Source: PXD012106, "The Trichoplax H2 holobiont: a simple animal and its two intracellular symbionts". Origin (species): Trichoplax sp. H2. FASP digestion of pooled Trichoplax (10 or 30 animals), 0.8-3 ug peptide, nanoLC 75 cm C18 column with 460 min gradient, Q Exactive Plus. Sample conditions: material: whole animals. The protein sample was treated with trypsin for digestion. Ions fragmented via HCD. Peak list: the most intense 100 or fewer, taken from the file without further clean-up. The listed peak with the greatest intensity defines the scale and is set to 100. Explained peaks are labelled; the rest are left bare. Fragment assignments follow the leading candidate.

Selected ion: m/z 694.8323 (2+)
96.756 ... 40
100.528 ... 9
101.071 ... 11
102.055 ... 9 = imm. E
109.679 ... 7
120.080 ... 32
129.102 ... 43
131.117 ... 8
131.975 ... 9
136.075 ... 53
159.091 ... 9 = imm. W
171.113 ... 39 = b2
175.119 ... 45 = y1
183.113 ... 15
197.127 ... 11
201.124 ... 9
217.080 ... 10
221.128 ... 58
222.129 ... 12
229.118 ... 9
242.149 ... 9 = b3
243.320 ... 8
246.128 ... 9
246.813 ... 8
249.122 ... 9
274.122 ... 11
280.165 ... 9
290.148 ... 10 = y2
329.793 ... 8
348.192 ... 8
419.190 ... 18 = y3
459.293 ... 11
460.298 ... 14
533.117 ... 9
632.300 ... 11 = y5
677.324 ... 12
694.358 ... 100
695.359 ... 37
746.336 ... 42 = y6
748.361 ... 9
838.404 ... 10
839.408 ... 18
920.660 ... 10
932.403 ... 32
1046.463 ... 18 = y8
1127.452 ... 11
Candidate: LGATNWNNVEDR 0.99
Precursor error: +1.4 ppm; Share of listed intensity explained: 24%; Protein match: EF-hand domain-containing protein (TRIADDRAFT_24458, B3RW52)